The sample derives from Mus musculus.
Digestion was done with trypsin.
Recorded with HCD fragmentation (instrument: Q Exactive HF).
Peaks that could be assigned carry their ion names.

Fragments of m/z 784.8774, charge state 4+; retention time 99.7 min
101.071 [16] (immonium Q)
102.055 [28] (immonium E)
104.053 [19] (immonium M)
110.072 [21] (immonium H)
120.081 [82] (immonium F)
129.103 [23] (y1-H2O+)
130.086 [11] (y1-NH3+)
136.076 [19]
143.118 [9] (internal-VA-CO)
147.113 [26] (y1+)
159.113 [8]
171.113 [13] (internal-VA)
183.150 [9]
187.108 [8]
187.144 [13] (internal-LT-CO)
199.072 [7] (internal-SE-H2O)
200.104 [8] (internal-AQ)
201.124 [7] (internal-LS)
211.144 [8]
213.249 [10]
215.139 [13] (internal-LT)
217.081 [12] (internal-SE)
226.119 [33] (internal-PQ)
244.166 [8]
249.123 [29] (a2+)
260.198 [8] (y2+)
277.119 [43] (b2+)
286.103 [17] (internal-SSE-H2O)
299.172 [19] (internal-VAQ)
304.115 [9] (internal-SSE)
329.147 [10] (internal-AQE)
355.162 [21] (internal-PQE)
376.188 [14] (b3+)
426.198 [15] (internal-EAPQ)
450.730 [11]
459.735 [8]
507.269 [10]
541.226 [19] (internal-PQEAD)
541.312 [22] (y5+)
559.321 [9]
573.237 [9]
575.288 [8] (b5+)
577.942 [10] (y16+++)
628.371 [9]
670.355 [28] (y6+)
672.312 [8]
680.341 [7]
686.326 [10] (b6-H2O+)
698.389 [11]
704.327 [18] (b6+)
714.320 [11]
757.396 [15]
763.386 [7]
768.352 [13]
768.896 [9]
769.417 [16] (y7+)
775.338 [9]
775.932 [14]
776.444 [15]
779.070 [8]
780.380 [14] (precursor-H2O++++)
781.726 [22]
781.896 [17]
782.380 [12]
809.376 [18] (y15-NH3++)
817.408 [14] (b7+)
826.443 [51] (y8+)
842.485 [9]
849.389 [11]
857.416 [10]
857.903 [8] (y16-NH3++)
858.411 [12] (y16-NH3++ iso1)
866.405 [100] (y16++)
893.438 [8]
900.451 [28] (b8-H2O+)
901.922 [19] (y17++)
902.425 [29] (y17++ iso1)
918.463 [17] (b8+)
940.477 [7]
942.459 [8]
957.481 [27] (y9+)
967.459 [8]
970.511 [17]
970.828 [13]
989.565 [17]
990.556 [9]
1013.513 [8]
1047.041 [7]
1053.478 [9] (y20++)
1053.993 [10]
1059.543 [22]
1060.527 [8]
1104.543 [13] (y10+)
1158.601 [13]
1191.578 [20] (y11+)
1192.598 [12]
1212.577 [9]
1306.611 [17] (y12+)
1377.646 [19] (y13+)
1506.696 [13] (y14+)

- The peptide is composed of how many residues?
  29 residues long.

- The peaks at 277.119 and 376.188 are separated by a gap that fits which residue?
  Difference 99.069, in line with valine (V) (residue mass 99.068).

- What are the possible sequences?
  {"FEVAQELTLSSEAPQEADSFMGVESGHIK": 0.99}

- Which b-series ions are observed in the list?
  b2, b3, b5, b6, b7 and b8.

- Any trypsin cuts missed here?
  None were missed.

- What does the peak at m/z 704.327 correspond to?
  m/z 704.327, ion b6+, the first 6 residues (FEVAQE), charge 1+.

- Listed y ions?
  y1, y2, y5, y6, y7, y8, y9, y10, y11, y12, y13, y14, y16, y17 and y20.